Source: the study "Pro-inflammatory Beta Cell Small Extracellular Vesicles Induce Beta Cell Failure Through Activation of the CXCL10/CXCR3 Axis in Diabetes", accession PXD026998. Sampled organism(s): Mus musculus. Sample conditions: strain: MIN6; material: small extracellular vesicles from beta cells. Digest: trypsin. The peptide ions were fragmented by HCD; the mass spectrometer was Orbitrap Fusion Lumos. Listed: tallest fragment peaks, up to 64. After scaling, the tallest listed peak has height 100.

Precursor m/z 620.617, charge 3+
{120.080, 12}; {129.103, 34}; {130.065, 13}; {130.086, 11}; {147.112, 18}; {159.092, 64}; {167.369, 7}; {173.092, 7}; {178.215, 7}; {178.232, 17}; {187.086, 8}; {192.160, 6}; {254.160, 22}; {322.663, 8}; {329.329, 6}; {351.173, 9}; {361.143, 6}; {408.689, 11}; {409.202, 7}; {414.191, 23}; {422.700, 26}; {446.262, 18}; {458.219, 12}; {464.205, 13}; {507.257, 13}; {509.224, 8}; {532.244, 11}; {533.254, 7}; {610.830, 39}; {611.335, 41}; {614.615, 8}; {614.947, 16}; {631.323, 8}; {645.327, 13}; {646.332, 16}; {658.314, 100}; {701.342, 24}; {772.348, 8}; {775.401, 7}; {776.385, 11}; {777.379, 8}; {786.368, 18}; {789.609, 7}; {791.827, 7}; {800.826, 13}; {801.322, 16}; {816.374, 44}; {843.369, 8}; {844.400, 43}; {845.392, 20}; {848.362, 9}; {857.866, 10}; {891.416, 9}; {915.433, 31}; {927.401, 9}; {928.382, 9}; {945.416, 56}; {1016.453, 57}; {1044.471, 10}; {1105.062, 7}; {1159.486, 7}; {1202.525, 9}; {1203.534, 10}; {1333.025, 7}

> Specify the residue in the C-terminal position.
That is lysine (K).

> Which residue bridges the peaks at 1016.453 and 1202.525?
The difference is 186.072, which corresponds to tryptophan (W), residue mass 186.079.

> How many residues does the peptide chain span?
A total of 15 residues.

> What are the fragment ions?
147.112 = y(1); 507.257 = y(4); 322.663 = y(5)^2; 701.342 = y(6); 351.173 = y(6)^2; 816.374 = y(7); 408.689 = y(7)^2; 945.416 = y(8); 1016.453 = y(9); 1202.525 = y(10); 254.160 = b(2); 414.191 = b(3); 658.314 = b(5); 844.400 = b(6); 422.700 = b(6)^2; 915.433 = b(7); 458.219 = b(7)^2; 1044.471 = b(8); 1159.486 = b(9); 800.826 = b(13)^2; 129.103 = y(1)-H2O; 130.086 = y(1)-NH3; 927.401 = y(8)-H2O; 928.382 = y(8)-NH3; 464.205 = y(8)-H2O^2; 843.369 = y(14)-H2O^2; 791.827 = b(13)-H2O^2; 848.362 = b(14)-H2O^2; 614.615 = p-H2O^3; 614.947 = p-NH3^3; 120.080 = imm F; 159.092 = imm W; 801.322 = b(13)^2 isotope; 1203.534 = y(10) isotope

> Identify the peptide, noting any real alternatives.
RPC[Carbamidomethyl]PFWAEDGHC[Carbamidomethyl]SIK (confident, 99%)

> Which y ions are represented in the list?
y1, y4, y5, y6, y7, y8, y9 and y10.

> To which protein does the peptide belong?
ERO1-like protein beta (Ero1b, Q8R2E9), residues 79 to 93.